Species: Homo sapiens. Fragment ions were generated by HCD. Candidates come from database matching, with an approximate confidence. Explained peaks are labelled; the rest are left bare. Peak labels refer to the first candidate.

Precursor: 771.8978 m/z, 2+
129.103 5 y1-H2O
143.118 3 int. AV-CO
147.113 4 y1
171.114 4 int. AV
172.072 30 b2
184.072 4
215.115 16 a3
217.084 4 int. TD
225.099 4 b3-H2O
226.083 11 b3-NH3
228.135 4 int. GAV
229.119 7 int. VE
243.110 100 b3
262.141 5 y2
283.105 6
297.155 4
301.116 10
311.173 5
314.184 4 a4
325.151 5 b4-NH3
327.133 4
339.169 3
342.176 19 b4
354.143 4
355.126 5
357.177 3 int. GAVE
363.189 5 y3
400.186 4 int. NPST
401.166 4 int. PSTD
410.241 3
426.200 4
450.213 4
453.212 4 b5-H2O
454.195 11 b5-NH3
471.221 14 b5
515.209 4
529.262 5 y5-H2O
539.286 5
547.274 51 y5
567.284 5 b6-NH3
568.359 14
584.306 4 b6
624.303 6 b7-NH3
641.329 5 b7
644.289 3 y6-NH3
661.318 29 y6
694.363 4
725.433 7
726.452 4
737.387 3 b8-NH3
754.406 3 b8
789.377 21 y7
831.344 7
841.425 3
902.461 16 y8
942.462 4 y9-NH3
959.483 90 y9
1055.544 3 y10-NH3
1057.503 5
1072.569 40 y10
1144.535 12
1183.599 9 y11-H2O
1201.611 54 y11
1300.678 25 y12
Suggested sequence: NGAVELGIQNPSTDK
Conf.: 99%
Close rivals: none close
Modified residues: none
Elemental formula: C64H107N19O25
Calculated mass: 1541.7686 Da
Error: +8.1 ppm
Bonds covered: 12 of 14
Species: Homo sapiens
Measured neutral mass: 1541.781 Da
Residues whose order the peaks leave open: N1-G2, P11-S12